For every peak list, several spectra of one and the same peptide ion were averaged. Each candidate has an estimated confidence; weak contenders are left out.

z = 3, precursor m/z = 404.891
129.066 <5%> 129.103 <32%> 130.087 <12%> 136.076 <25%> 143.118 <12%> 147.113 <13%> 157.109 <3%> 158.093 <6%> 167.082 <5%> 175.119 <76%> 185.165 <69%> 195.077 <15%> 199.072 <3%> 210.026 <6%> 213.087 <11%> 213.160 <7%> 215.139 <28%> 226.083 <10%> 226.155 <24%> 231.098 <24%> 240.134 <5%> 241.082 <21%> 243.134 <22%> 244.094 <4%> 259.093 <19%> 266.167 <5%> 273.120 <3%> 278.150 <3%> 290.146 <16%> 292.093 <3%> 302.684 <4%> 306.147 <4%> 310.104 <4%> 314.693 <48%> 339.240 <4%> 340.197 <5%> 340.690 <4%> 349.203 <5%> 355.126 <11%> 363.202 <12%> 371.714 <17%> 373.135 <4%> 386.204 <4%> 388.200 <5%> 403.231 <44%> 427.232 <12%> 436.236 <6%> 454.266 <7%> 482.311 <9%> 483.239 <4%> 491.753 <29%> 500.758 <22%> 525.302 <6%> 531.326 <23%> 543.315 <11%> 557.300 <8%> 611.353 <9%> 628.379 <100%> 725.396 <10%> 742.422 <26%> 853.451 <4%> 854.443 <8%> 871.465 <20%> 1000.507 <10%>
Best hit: VIEENPKLDR - almost certain
Modifications: none
Residues the ladder does not order: none
Annotation: 175.119 y1; 290.146 y2; 403.231 y3; 531.326 y4; 266.167 y4^2; 628.379 y5; 314.693 y5^2; 742.422 y6; 371.714 y6^2; 871.465 y7; 436.236 y7^2; 1000.507 y8; 500.758 y8^2; 557.300 y9^2; 213.160 b2; 157.109 y1-H2O; 158.093 y1-NH3; 273.120 y2-NH3; 386.204 y3-NH3; 611.353 y5-NH3; 725.396 y6-NH3; 363.202 y6-NH3^2; 853.451 y7-H2O; 854.443 y7-NH3; 427.232 y7-H2O^2; 491.753 y8-H2O^2; 185.165 a2; 215.139 IE-CO internal; 226.083 EN-H2O internal; 226.155 PK internal; 231.098 EE-CO internal; 241.082 EE-H2O internal; 243.134 IE internal; 244.094 EN internal; 259.093 EE internal; 339.240 PKL internal; 340.197 NPK internal; 355.126 EEN-H2O internal; 373.135 EEN internal; 454.266 PKLD internal

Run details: Taxonomy: Escherichia coli. Fragmentation | HCD.